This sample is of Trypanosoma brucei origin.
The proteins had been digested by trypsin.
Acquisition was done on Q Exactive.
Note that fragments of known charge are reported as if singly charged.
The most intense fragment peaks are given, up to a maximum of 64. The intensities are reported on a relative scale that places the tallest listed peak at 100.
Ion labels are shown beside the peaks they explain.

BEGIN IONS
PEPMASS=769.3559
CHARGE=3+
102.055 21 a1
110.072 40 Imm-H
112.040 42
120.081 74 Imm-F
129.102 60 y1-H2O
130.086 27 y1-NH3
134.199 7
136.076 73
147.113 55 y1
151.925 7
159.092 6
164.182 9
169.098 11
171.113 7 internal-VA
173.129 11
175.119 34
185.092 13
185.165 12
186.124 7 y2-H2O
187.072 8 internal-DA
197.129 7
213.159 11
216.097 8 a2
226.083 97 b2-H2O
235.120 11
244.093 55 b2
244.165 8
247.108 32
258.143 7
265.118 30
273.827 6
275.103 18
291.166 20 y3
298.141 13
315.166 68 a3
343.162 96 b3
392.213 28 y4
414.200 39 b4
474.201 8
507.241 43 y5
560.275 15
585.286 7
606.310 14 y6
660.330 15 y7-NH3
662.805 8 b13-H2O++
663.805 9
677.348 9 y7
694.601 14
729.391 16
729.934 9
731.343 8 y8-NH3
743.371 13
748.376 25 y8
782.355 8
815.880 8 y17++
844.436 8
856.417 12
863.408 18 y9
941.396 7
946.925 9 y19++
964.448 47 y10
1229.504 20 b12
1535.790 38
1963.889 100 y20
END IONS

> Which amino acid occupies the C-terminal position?
K, lysine.

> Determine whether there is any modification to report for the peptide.
Yes, the following: acetylation on the N-terminus.

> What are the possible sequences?
(ac)-SNVAFDSGHSANITDAAVDTSGK
Certainty: 99%

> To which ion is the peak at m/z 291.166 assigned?
m/z 291.166 is identified as y3, representing the last 3 residues (SGK), charge 1+.

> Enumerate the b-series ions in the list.
b2, b3, b4 and b12.

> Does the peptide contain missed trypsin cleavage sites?
No site was missed.

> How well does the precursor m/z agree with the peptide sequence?
Using the theoretical m/z of 769.3559, one obtains an error of 0.0 ppm.